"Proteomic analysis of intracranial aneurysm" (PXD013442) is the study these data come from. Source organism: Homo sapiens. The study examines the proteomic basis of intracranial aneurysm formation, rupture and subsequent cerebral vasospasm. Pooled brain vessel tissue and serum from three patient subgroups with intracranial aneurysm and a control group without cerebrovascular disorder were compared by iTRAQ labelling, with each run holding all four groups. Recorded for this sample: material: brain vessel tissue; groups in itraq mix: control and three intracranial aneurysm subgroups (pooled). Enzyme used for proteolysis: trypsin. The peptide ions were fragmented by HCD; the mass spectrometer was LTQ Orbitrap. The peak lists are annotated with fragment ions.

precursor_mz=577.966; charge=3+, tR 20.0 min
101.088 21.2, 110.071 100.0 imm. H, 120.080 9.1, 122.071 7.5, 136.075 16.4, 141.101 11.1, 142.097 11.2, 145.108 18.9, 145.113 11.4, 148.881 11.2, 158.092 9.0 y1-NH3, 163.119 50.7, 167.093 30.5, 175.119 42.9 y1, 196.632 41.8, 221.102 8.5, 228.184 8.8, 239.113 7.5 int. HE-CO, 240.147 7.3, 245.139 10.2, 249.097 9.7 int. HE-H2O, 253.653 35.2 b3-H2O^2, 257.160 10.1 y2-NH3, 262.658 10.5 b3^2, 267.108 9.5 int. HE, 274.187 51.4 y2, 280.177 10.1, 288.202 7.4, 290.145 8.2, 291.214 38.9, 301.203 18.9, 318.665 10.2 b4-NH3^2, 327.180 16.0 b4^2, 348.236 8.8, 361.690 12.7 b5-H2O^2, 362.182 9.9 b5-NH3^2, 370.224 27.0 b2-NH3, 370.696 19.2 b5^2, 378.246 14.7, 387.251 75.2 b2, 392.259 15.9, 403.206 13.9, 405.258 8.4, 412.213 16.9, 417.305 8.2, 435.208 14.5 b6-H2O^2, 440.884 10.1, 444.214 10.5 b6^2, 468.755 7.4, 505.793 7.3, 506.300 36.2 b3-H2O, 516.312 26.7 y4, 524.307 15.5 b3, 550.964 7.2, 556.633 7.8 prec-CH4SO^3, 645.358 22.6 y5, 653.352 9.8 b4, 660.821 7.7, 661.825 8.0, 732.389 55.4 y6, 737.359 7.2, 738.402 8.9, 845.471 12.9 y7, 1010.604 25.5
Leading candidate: NK(+144.10)HESM(+15.99)ISELEVR
Chance of being right: 99%
Could also be: n/a
Molecular formula: C69[13C]3H122N21[15N]O25S
Intensity explained: 56%
Source protein: Myosin-11 (MYH11, P35749)
Position in protein: 1030-1042
Species: Homo sapiens